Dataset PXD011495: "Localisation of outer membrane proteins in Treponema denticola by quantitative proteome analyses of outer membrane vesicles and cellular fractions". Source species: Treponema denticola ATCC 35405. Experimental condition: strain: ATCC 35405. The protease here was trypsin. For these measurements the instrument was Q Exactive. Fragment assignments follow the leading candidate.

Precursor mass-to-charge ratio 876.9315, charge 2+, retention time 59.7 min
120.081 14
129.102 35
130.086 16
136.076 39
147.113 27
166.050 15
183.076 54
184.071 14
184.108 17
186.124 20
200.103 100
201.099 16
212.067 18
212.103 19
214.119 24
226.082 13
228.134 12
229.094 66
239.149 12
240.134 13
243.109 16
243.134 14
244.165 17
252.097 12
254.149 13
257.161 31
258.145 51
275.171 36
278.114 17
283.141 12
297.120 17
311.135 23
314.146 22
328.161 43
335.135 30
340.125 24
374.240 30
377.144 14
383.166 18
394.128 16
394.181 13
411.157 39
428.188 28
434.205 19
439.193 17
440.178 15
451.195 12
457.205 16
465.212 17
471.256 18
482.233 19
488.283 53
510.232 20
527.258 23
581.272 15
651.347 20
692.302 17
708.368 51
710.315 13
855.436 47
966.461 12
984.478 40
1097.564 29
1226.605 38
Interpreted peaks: 120.081 [immonium F], 129.102 [y1-H2O], 130.086 [y1-NH3], 136.076 [immonium Y], 147.113 [y1], 183.076 [b2-NH3], 186.124 [internal NV-CO], 200.103 [b2], 201.099 [internal NN-CO], 214.119 [internal NV], 228.134 [internal VQ], 229.094 [internal NN], 243.109 [internal QN], 243.134 [internal EI], 257.161 [y2-H2O], 258.145 [y2-NH3], 275.171 [y2], 278.114 [internal YN], 297.120 [b3-NH3], 314.146 [b3], 328.161 [internal NNV], 335.135 [internal GYN], 374.240 [y3], 428.188 [b4], 434.205 [internal GYNV], 457.205 [internal NNVE], 471.256 [y4-NH3], 488.283 [y4], 510.232 [b5-NH3], 527.258 [b5], 651.347 [y5], 708.368 [y6], 855.436 [y7], 966.461 [y8-H2O], 984.478 [y8], 1097.564 [y9], 1226.605 [y10]
Hits:
1) AQNNVEIEFGYNVQK (confidence 0.99)
PTMs: none
Chemical formula: C77H117N21O26
Precursor error: +0.3 ppm
Share of listed intensity explained: 72%
Bond coverage: 13 of 14
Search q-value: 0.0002
Protein: Lipoprotein (TDE_0139, Q73RF0)
Taxon: Treponema denticola
Measured neutral mass: 1751.848 Da
Residues the ladder does not order: A1-Q2